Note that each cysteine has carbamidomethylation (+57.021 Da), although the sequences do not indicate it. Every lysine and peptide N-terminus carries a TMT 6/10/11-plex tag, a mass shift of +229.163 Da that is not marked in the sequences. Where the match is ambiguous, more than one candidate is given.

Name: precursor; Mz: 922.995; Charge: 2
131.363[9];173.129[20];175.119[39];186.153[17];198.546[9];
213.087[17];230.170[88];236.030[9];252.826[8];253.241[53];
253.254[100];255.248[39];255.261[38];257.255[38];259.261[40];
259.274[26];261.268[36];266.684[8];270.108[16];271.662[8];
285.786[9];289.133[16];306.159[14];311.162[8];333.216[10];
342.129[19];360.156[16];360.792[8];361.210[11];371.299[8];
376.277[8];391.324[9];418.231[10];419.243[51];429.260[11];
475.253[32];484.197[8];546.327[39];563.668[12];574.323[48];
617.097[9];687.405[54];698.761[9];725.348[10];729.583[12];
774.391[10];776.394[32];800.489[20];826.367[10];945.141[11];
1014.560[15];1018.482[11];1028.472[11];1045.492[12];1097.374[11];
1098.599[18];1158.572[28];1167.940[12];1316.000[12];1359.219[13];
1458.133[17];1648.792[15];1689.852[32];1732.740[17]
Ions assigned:
y1 +R: 175.119
y2 +M: 306.159
y3 +I: 419.243
y6 +ELD: 776.394
y9 +GPD: 1045.492
y10 +I: 1158.572
b1 +M: 361.210
b2 +G: 418.231
b3 +G: 475.253
b4 +V: 574.323
b5 +L: 687.405
b6 +I: 800.489
y2-NH3: 289.133
y9-NH3: 1028.472
a1: 333.216
a4: 546.327
int(GPD): 270.108
int(PDE): 342.129
int(DIM): 360.156
intact tag: 230.170
Peptide: MGGVLIGPDELDIMR - 99%
Molecular formula: C77[13C]4H138N19[15N]O24S2 | Matched intensity: 41% | Bond coverage: 10 of 14 | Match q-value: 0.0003 | From protein: Phosphoribosylaminoimidazole carboxylase / phosphoribosylaminoimidazole-succinocarboxamide synthase (MGAL_10B064041, A0A8B6DDU4) | Protein's organism: Mytilus galloprovincialis | Precursor neutral mass: 1843.975 Da | Order not fixed by the main ion series: G7-D9, E10-D12

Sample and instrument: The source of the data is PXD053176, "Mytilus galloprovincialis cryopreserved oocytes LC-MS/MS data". The sample material stems from Mytilus galloprovincialis. Sample details: material: oocytes; multiplexed conditions: seawater control, DMSO 1.5 M, ethylene glycol 1.5 M, each cryoprotectant with flash freezing or monitored slow freezing; fraction: 4. Digestion: trypsin. Instrument of acquisition: LTQ Orbitrap Elite.